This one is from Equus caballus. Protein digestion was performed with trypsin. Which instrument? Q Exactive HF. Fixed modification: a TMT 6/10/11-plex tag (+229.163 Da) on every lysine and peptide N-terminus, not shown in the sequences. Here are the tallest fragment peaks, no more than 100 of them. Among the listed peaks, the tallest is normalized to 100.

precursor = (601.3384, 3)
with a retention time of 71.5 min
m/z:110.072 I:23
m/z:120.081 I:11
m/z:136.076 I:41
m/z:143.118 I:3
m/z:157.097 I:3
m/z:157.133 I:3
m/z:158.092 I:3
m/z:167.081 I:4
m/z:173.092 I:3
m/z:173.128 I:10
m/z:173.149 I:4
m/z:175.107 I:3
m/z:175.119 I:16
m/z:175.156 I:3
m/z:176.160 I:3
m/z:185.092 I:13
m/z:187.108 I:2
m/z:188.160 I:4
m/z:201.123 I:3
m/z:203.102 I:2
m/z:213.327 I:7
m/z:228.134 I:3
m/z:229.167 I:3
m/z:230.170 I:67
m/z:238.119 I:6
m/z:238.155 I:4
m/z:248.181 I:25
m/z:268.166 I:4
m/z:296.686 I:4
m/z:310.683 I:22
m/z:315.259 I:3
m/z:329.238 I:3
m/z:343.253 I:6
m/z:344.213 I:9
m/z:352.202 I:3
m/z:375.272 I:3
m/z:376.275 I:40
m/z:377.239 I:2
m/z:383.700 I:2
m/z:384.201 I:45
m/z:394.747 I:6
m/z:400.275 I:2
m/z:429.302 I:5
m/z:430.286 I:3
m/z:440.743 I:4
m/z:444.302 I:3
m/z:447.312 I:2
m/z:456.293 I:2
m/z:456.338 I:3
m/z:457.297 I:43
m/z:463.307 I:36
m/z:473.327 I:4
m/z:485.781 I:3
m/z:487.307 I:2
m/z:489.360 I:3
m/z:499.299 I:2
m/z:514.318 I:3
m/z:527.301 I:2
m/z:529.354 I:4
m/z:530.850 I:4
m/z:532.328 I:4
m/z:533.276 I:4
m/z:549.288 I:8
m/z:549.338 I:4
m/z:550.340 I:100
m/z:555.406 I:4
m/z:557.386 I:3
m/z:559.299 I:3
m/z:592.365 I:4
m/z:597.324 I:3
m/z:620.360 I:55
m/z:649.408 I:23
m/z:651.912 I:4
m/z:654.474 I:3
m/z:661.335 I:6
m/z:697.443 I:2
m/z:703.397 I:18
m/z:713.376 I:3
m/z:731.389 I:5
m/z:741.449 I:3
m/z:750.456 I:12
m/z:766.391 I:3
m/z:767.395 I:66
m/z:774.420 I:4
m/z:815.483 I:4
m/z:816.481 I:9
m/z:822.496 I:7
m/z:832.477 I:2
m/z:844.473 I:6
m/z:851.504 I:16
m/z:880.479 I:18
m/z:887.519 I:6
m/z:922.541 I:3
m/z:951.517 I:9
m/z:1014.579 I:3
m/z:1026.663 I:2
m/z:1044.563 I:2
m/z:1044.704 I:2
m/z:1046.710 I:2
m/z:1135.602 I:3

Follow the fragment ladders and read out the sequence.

Precursor at m/z 601.3384 and 3+, hence neutral mass 1800.993 Da.

The y ions, taken from the C-terminus, build up from water plus a proton (19.018):
y1 376.275: +357.257 = K(+229.16)
y2 463.307: +87.032 = S
y3 550.340: +87.033 = S
y4 649.408: +99.068 = V
y5 750.456: +101.048 = T
y6 851.504: +101.048 = T
y7 922.541: +71.037 = A
MH+ exceeds the last y ion by 879.46, corresponding to a gap of unknown composition

b ladder, read from the N-terminal end, beginning with a proton (1.007):
b1 344.213: +343.206 = N with the terminal +229.16
b2 457.297: +113.084 = L/I
b3 620.360: +163.063 = Y
b4 767.395: +147.035 = M(+15.99)
b5 880.479: +113.084 = L/I
b6 951.517: +71.038 = A

Spectrum assigned to NIYM(+15.99)LATTVSSK (calc. 1801.006 Da). The mass differences alone cannot distinguish L from I.

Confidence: 99%
Interpreted peaks: 550.340 = y3, 230.170 = tag ion, 767.395 = b4, 620.360 = b3, 457.297 = b2, 136.076 = Imm-Y, 376.275 = y1, 463.307 = y2, 649.408 = y4, 880.479 = b5, 703.397 = b4-64, 851.504 = y6, 185.092 = int. TT-18, 750.456 = y5, 173.128 = int. TV-28, 816.481 = b5-64, 951.517 = b6, 344.213 = b1, 887.519 = b6-64, 429.302 = a2, 592.365 = a3, 532.328 = y3-18, 175.107 = int. TT-28, 1135.602 = b8-18, 922.541 = y7, 173.092 = int. AT, 201.123 = int. TV, 203.102 = int. TT, 187.108 = int. VS
Apparently also in the isolation window: TSDQIHFFFAK/3 at m/z 600.33, with 447.312 = y2, 533.276 = b3, 661.335 = b4, 741.449 = y4, 774.420 = b5